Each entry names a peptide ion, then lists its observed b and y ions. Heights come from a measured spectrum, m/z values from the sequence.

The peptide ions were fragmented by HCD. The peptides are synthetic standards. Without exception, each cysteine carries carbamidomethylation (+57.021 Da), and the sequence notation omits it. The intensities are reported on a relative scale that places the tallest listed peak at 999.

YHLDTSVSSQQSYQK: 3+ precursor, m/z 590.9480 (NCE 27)
(147.113 312) "y1" | (265.124 15) "b4++" | (275.171 179) "y2" | (301.130 280) "b2" | (327.166 36) "y5++"
(359.164 46) "b6++" | (391.196 141) "y6++" | (408.698 82) "b7++" | (414.214 111) "b3" | (434.712 247) "y7++"
(438.235 230) "y3" | (452.214 311) "b8++" | (478.228 313) "y8++" | (495.730 20) "b9++" | (525.267 684) "y4"
(527.762 59) "y9++" | (529.241 106) "b4" | (559.759 35) "b10++" | (623.789 77) "b11++" | (630.288 138) "b5"
(653.325 786) "y5" | (667.305 61) "b12++" | (717.320 968) "b6" | (781.384 500) "y6" | (816.389 626) "b7"
(868.416 601) "y7" | (903.421 270) "b8" | (955.448 999) "y8" | (990.453 52) "b9" | (1054.516 32) "y9"
(1118.511 48) "b10" | (1246.570 16) "b11"

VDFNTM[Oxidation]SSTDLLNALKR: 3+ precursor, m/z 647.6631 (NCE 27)
(175.119 109) "y1" | (215.103 676) "b2" | (244.171 14) "y4++" | (301.193 45) "y5++" | (303.214 52) "y2"
(357.735 43) "y6++" | (362.171 136) "b3" | (414.277 92) "y7++" | (416.298 71) "y3" | (471.790 23) "y8++"
(476.214 78) "b4" | (487.335 87) "y4" | (522.314 50) "y9++" | (565.830 128) "y10++" | (577.262 50) "b5"
(601.378 300) "y5" | (609.346 471) "y11++" | (682.864 608) "y12++" | (714.462 153) "y6" | (733.388 999) "y13++"
(790.409 887) "y14++" | (827.546 101) "y7" | (863.943 932) "y15++" | (921.457 725) "y16++" | (942.573 61) "y8"
(1043.621 46) "y9" | (1114.436 23) "b10" | (1130.653 46) "y10" | (1217.685 74) "y11" | (1227.520 7) "b11"
(1364.720 16) "y12" | (1465.768 5) "y13"

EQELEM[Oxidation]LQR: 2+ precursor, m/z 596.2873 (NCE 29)
(175.119 331) "y1" | (258.108 233) "b2" | (282.152 9) "y4++" | (303.178 331) "y2" | (346.673 24) "y5++"
(387.151 103) "b3" | (403.215 79) "y6++" | (416.262 341) "y3" | (467.737 13) "y7++" | (500.235 15) "b4"
(531.766 12) "y8++" | (563.297 579) "y4" | (692.340 999) "y5" | (805.424 561) "y6" | (934.466 686) "y7"

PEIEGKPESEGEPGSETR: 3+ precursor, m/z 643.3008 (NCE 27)
(175.119 187) "y1" | (227.103 785) "b2" | (276.167 168) "y2" | (323.661 488) "y6++" | (469.229 167) "b4"
(548.761 163) "b10++" | (637.778 144) "y12++" | (641.794 606) "b12++" | (646.315 999) "y6" | (730.337 256) "y14++"
(794.858 442) "y15++" | (832.380 177) "y8" | (851.400 987) "y16++" | (915.921 257) "y17++" | (1282.580 152) "b12"

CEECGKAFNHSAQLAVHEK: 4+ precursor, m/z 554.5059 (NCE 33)
(147.113 229) "y1" | (207.111 31) "y3++" | (256.645 36) "y4++" | (276.155 375) "y2" | (290.081 541) "b2"
(292.164 75) "y5++" | (348.706 41) "y6++" | (411.831 232) "b10+++" | (413.214 932) "y3" | (418.157 37) "b7++"
(419.123 272) "b3" | (440.841 330) "b11+++" | (448.253 22) "y8++" | (464.520 129) "b12+++" | (484.585 24) "y13+++"
(491.769 122) "y9++" | (507.207 279) "b13+++" | (512.283 675) "y4" | (548.713 131) "b9++" | (560.299 103) "y10++"
(579.154 64) "b4" | (583.320 999) "y5" | (599.634 156) "y16+++" | (617.242 112) "b10++" | (617.320 109) "y11++"
(636.175 88) "b5" | (642.648 199) "y17+++" | (647.289 28) "b17+++" | (660.758 122) "b11++" | (685.662 113) "y18+++"
(690.855 91) "y12++" | (696.277 255) "b12++" | (696.404 686) "y6" | (726.373 265) "y13++" | (760.306 356) "b13++"
(816.848 170) "b14++" | (818.931 137) "y15++" | (824.462 274) "y7" | (852.367 148) "b15++" | (895.500 508) "y8"
(901.901 36) "b16++" | (982.532 290) "y9"

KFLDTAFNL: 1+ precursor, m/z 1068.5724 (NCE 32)
(246.145 172) "y2" | (276.171 185) "b2" | (389.255 419) "b3" | (393.213 92) "y3" | (504.282 824) "b4"
(605.329 420) "b5" | (676.366 970) "b6" | (823.435 999) "b7" | (937.478 458) "b8"

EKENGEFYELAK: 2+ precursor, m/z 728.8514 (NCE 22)
(147.113 318) "y1" | (218.150 326) "y2" | (258.145 226) "b2" | (331.234 300) "y3" | (387.187 353) "b3"
(460.277 177) "y4" | (501.230 103) "b4" | (558.252 33) "b5" | (620.280 38) "b10++" | (623.340 250) "y5"
(655.799 80) "b11++" | (664.330 630) "y11++" | (687.294 98) "b6" | (770.408 397) "y6" | (834.363 38) "b7"
(899.451 136) "y7" | (956.472 430) "y8" | (997.426 45) "b8" | (1070.515 578) "y9" | (1126.469 163) "b9"
(1199.558 999) "y10" | (1239.553 103) "b10" | (1310.590 196) "b11"

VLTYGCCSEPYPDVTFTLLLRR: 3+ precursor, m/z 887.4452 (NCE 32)
(175.119 193) "y1" | (213.160 255) "b2" | (314.207 138) "b3" | (559.856 158) "y9++" | (665.896 173) "y11++"
(795.954 999) "y13++" | (860.475 207) "y14++" | (903.991 349) "y15++" | (984.006 387) "y16++" | (1064.022 257) "y17++"
(1092.532 652) "y18++" | (1118.704 147) "y9" | (1174.064 275) "y19++" | (1224.588 298) "y20++"

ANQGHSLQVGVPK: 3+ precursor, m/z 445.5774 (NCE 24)
(147.113 98) "y1" | (186.087 340) "b2" | (244.166 999) "y2" | (250.166 96) "y5++" | (298.133 16) "b6++"
(314.146 46) "b3" | (314.195 14) "y6++" | (343.234 46) "y3" | (354.675 118) "b7++" | (400.255 703) "y4"
(418.704 96) "b8++" | (482.782 163) "y9++" | (496.749 21) "b10++" | (499.324 601) "y5" | (511.293 477) "y10++"
(546.283 56) "b11++" | (575.322 739) "y11++" | (595.258 15) "b6" | (627.382 220) "y6" | (632.344 645) "y12++"
(708.342 107) "b7" | (740.466 28) "y7" | (827.499 147) "y8" | (836.401 141) "b8" | (992.491 44) "b10"

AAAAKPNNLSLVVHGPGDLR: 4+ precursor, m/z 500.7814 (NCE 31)
(143.081 583) "b2" | (175.119 97) "y1" | (214.119 83) "b3" | (285.156 27) "b4" | (288.203 999) "y2"
(317.179 19) "y9+++" | (376.196 285) "y7++" | (425.730 133) "y8++" | (460.251 19) "y4" | (475.264 99) "y9++"
(529.958 97) "y15+++" | (531.806 71) "y10++" | (557.304 186) "y5" | (572.657 131) "y16+++" | (575.322 263) "y11++"
(575.833 160) "b12++" | (614.326 588) "y6" | (620.015 241) "y18+++" | (624.346 52) "b7" | (631.864 26) "y12++"
(643.694 100) "y19+++" | (688.886 30) "y13++" | (738.389 218) "b8" | (745.907 34) "y14++" | (751.385 448) "y7"
(794.434 599) "y15++" | (850.453 217) "y8" | (851.473 91) "b9" | (858.481 22) "y16++" | (949.521 89) "y9"
(1062.605 38) "y10" | (1149.637 80) "y11" | (1150.658 41) "b12"

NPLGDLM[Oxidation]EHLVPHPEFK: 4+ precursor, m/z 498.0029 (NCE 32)
(147.113 260) "y1" | (212.103 159) "b2" | (260.642 542) "y4++" | (294.181 520) "y2" | (325.187 164) "b3"
(329.171 33) "y5++" | (368.538 35) "y9+++" | (377.698 245) "y6++" | (423.224 81) "y3" | (427.232 59) "y7++"
(460.564 85) "y11+++" | (498.259 999) "y12+++" | (520.277 969) "y4" | (536.601 75) "y13+++" | (552.303 100) "y9++"
(555.608 616) "y14+++" | (593.303 93) "y15+++" | (610.320 30) "b6" | (616.825 99) "y10++" | (657.336 77) "y5"
(690.342 174) "y11++" | (746.884 97) "y12++" | (754.388 532) "y6" | (804.398 66) "y13++" | (832.909 203) "y14++"
(853.457 107) "y7" | (966.541 56) "y8"

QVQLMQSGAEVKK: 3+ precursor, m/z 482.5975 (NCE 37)
(147.113 911) "y1" | (228.134 406) "b2" | (275.208 767) "y2" | (316.192 102) "y6++" | (356.193 456) "b3"
(374.276 395) "y3" | (469.277 343) "b4" | (489.258 221) "y9++" | (503.319 246) "y4" | (574.356 106) "y5"
(600.317 131) "b5" | (631.377 606) "y6" | (718.409 999) "y7" | (846.468 220) "y8" | (977.508 215) "y9"

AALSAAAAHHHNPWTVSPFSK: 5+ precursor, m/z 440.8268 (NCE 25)
(143.081 293) "b2" | (147.113 117) "y1" | (234.145 295) "y2" | (239.637 535) "y4++" | (256.166 78) "b3"
(283.153 169) "y5++" | (343.198 48) "b4" | (381.213 294) "y3" | (414.235 32) "b5" | (478.266 999) "y4"
(479.574 19) "y12+++" | (485.272 27) "b6" | (512.920 52) "b15+++" | (524.777 40) "y9++" | (565.298 490) "y5"
(576.786 245) "b12++" | (596.297 28) "y16+++" | (619.976 42) "y17+++" | (625.313 77) "b13++" | (648.987 120) "y18+++"
(664.366 70) "y6" | (718.353 103) "b14++" | (718.857 72) "y12++" | (765.414 96) "y7" | (768.876 120) "b15++"
(951.493 20) "y8" | (1048.546 20) "y9" | (1152.566 17) "b12"

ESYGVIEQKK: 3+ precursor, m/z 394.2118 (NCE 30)
(147.113 170) "y1" | (217.082 21) "b2" | (275.208 170) "y2" | (323.200 587) "y5++" | (372.734 241) "y6++"
(401.245 845) "y7++" | (403.266 176) "y3" | (482.777 265) "y8++" | (526.293 26) "y9++" | (532.309 687) "y4"
(645.393 999) "y5" | (744.461 102) "y6" | (801.483 326) "y7"